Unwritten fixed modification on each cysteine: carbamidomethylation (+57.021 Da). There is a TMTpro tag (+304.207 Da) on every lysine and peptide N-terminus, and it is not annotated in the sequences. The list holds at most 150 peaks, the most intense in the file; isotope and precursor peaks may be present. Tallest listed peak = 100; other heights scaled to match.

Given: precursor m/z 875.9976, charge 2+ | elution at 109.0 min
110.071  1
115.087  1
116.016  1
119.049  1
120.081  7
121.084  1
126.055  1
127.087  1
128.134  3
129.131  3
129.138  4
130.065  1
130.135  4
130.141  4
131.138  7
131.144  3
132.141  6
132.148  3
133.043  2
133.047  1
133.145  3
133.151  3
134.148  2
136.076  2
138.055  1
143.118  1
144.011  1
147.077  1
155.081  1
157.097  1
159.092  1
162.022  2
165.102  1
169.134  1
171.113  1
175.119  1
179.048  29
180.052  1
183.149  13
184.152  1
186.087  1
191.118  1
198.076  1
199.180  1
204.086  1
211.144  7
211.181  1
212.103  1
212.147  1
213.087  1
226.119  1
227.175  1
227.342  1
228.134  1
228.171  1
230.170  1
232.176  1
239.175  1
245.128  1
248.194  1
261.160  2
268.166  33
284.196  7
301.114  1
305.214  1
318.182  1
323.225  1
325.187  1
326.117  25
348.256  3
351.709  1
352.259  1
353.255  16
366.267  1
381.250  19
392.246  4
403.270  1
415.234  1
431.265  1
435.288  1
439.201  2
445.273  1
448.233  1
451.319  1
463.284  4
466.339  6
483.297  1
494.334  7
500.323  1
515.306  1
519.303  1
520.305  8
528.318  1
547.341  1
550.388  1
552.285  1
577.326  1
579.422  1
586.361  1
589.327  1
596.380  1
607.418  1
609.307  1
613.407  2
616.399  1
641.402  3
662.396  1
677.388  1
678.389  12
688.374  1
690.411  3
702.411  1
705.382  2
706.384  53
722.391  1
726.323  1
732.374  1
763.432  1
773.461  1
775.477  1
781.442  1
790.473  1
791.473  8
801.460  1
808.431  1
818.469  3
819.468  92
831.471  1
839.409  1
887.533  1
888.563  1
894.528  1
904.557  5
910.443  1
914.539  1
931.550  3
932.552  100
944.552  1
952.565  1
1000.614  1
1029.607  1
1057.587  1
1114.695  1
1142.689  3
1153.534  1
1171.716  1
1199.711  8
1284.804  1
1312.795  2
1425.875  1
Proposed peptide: SAGWIIPIGLLFC
P(correct): 0.99
Molecular formula: C78[13C]7H132N16[15N]2O19S
Calculated mass: 1749.9812 Da
Mass error: -0.3 ppm
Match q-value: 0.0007
Cleavage: one end was not made by the enzyme
Order not shown by the fragments: none
Labelled peaks: y1 (179.05) | y2 (326.12) | y3 (439.20) | y4 (552.29) | y5 (609.31) | y6 (722.39) | b1 (392.25) | b2 (463.28) | b3 (520.31) | b4 (706.38) | b5 (819.47) | b6 (932.55) | b7 (1029.61) | b8 (1142.69) | b9 (1199.71) | b10 (1312.80) | b11 (1425.88) | b2-H2O (445.27) | b4-H2O (688.37) | b5-H2O (801.46) | b6-H2O (914.54) | a2 (435.29) | a4 (678.39) | a5 (791.47) | a6 (904.56) | a8 (1114.70) | a9 (1171.72) | a10 (1284.80) | int(IG-CO) (143.12) | int(IG) (171.11) | int(IP-CO) (183.15) | int(II-CO) (199.18) | int(IP) (211.14) | int(II) (227.18) | int(LF) (261.16) | int(PIG) (268.17) | int(IGL) (284.20) | int(IPIG) (381.25) | int(GLLF) (431.27) | int(PIGLL) (494.33) | int(PIGLLF) (641.40) | imm(F) (120.08) | imm(C(cam)) (133.04) | imm(W) (159.09) | whole tag (305.21) | tag reporter (128.13) | tag reporter (129.13) | tag reporter (129.14) | tag reporter (130.14) | tag reporter (130.14) | tag reporter (131.14) | tag reporter (131.14) | tag reporter (132.14) | tag reporter (132.15) | tag reporter (133.15) | tag reporter (133.15) | tag reporter (134.15) | imm(F) isotope (121.08) | y1 isotope (180.05) | int(IP-CO) isotope (184.15) | int(IP) isotope (212.15)

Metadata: Species: Rattus norvegicus. The sample: material: hippocampus; time: aged (70 weeks old at start); tmt mix: ethanol gavage and water gavage rats; fraction: 6. Proteins were subjected to digestion with trypsin. Acquisition instrument: Q Exactive HF.